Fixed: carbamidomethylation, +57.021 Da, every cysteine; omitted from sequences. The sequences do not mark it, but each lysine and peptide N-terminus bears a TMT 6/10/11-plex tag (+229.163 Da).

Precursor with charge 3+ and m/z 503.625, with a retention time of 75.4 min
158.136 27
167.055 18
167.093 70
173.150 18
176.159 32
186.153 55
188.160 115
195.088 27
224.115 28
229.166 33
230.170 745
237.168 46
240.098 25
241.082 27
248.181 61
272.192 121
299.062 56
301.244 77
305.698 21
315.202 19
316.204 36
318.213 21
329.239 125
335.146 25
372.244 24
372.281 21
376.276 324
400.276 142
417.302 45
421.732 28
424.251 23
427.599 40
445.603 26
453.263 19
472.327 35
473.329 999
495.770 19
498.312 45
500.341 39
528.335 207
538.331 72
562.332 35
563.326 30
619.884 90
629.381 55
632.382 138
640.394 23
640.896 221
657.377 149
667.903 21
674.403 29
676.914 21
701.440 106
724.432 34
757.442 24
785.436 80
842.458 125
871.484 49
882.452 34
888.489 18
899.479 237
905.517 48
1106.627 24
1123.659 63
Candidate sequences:
1. VAQEQGGHPK, probability 99%
Chemical formula: C60[13C]8H111N17[15N]2O19
Monoisotopic mass: 1507.8513 Da
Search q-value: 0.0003
Observed mass: 1507.853 Da
Residues the ladder does not order: none
Ion assignments:
167.09: int GH-CO
195.09: int GH
230.17: tag ion
237.17: y2 2+
301.24: a1
305.70: y3 2+
329.24: b1
372.28: a2
376.28: y1
400.28: b2
473.33: y2
500.34: a3
528.34: b3
629.38: a4
657.38: b4
724.43: y5
757.44: a5
785.44: b5
842.46: b6
871.48: a7
882.45: b7-NH3
899.48: b7

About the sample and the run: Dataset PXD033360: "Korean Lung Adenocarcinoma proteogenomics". Sample organism: Homo sapiens. Conditions of this sample: material: lung tissue; clinical group: never-smoker lung adenocarcinoma without EGFR or ALK alteration; extract: tryptic peptides, high-pH reversed-phase fraction, global proteome; fraction: 12. Proteolytic enzyme: trypsin. Precursors were fragmented using HCD; instrument: Q Exactive.